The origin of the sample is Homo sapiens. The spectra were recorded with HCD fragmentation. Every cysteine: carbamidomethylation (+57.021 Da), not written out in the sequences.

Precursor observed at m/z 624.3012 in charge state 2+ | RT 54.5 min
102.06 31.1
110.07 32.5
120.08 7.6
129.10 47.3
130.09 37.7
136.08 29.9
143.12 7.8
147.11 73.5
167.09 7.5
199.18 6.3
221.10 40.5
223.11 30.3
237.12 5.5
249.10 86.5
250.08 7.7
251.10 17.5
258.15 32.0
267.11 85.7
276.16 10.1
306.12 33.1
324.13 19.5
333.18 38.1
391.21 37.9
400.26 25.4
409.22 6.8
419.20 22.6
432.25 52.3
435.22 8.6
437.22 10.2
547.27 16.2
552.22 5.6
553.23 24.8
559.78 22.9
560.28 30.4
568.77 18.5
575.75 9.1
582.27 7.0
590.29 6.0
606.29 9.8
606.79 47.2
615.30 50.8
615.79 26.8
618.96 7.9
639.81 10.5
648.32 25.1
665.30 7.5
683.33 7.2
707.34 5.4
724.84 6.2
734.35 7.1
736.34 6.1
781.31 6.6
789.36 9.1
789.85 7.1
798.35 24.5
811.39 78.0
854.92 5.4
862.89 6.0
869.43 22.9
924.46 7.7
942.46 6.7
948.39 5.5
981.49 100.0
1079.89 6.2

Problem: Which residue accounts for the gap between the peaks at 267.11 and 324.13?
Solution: A gap of 57.02 fits glycine (G), residue mass 57.02.

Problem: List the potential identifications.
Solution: EHGIYTDVGEK 99%

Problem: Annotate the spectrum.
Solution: a1 = 102.06 | imm H = 110.07 | y1-H2O = 129.10 | y1-NH3 = 130.09 | imm Y = 136.08 | y1 = 147.11 | b2-H2O = 249.10 | y2-H2O = 258.15 | b2 = 267.11 | y2 = 276.16 | b3-H2O = 306.12 | b3 = 324.13 | y3 = 333.18 | a4 = 409.22 | b4-H2O = 419.20 | y4 = 432.25 | int(GIYT) = 435.22 | b4 = 437.22 | y5 = 547.27 | y10++ = 559.78 | y10++ M+1 = 560.28 | b5-H2O = 582.27 | prec-H2O++ = 615.30 | prec-NH3++ = 615.79 | y6 = 648.32 | b6-H2O = 683.33 | b7-H2O = 798.35 | y7 = 811.39 | y8 = 924.46 | y9 = 981.49

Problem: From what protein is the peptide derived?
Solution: Antigen peptide transporter 2 (TAP2, Q03519), residues 593 to 603.